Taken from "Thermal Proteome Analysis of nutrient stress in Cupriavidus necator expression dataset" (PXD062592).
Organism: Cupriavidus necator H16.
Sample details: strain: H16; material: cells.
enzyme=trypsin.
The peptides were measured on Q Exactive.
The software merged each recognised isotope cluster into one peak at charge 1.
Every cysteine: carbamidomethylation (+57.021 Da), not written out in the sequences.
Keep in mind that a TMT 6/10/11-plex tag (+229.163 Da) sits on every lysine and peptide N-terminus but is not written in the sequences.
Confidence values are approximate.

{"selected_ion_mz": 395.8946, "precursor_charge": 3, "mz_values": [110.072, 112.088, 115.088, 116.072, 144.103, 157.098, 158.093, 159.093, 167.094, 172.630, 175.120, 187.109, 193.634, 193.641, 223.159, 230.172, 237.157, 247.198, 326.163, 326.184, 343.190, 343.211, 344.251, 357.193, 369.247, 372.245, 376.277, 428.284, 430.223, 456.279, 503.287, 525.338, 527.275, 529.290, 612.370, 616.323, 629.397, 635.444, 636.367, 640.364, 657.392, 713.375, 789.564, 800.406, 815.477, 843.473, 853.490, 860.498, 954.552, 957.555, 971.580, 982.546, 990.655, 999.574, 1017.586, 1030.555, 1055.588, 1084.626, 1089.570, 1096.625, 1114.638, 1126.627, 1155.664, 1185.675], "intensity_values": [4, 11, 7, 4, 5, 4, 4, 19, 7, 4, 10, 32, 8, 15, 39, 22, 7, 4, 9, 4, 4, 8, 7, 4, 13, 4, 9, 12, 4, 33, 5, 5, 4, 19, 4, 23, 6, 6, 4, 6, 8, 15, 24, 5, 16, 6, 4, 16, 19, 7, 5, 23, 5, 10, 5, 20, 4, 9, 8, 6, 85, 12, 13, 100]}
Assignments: 187.109: y2; 343.211: y3; 529.290: y4; 616.323: y5; 713.375: y6; 357.193: y6++; 800.406: y7; 193.641: b1++; 237.157: b2++; 657.392: b4; 843.473: b5; 999.574: b6; 1096.625: b7; 326.184: y3-NH3; 456.279: b2-NH3; 640.364: b4-NH3; 982.546: b6-NH3; 629.397: a4; 815.477: a5; 971.580: a6; 1185.675: precursor; 430.223: int(SWR); 527.275: int(PSWR); 112.088: imm. R-NH3; 159.093: imm. W; 230.172: intact tag
Possible sequences:
  RSPSWRPA, probability 99%
Modifications: only the fixed ones; Monoisotopic mass: 1184.6617 Da; Share of listed intensity explained: 50%; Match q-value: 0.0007; Protein: Enoyl-CoA hydratase/carnithine racemase (H16_A0179, Q0KF90); Position in protein: 255-262; Organism: Cupriavidus necator; Order taken from the database: none